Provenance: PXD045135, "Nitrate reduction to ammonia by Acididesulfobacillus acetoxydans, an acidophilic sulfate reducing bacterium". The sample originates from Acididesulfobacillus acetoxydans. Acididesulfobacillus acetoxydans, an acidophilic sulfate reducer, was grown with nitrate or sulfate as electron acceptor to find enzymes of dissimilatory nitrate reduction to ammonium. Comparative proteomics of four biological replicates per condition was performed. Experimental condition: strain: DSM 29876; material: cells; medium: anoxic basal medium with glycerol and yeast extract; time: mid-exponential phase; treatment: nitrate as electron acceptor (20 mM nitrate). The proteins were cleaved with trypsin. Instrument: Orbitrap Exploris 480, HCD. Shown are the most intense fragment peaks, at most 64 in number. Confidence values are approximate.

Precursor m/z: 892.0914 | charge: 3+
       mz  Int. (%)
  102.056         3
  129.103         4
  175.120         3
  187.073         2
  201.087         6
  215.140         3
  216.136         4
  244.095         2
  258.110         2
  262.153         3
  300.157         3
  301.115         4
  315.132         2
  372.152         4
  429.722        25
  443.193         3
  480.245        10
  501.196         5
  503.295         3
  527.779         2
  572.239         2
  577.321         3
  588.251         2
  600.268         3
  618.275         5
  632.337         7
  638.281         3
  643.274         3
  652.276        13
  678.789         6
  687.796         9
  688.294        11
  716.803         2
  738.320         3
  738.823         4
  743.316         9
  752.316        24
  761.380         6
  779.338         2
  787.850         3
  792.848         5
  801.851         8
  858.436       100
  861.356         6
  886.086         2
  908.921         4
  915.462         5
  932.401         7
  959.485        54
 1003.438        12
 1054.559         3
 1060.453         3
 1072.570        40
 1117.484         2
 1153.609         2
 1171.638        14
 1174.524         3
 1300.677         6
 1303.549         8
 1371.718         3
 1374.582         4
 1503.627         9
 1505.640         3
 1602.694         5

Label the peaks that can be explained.
E immonium 102.056 | y1 175.120 | int. AD 187.073 | int. EA 201.087 | int. LT 215.140 | b2 216.136 | int. ADG 244.095 | int. EQ 258.110 | y2 262.153 | int. AEV 300.157 | int. ADGG 301.115 | int. GGEA 315.132 | y7(2+) 429.722 | y8(2+) 480.245 | y4 503.295 | y9-18(2+) 527.779 | y10-18(2+) 577.321 | b6-18 600.268 | b6 618.275 | y5 632.337 | b15-18(2+) 643.274 | b15(2+) 652.276 | b16-18(2+) 678.789 | b16(2+) 687.796 | b16(2+) 13C 688.294 | b17-18(2+) 743.316 | b17(2+) 752.316 | y6 761.380 | b18-18(2+) 792.848 | b18(2+) 801.851 | y7 858.436 | b9 861.356 | precursor-18(3+) 886.086 | b20(2+) 908.921 | b10 932.401 | y8 959.485 | b11 1003.438 | y9-18 1054.559 | b12 1060.453 | y9 1072.570 | b13 1117.484 | y10 1171.638 | y11 1300.677 | b15 1303.549 | y12 1371.718 | b16 1374.582 | b17 1503.627 | b18 1602.694

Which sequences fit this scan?
#1 SKESADGGEAAGGGEAEVLTPEEQLSR (prob. 0.99)

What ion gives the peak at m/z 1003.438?
Ion: b11. m/z: 1003.438. Corresponds to the first 11 residues (SKESADGGEAA), charge 1+.

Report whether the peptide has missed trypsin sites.
1, after K2.

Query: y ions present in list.
y1, y2, y4, y5, y6, y7, y8, y9, y10, y11 and y12.

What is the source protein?
Protein GrpE (grpE, A0A8S0VVF0), residues 91 to 117.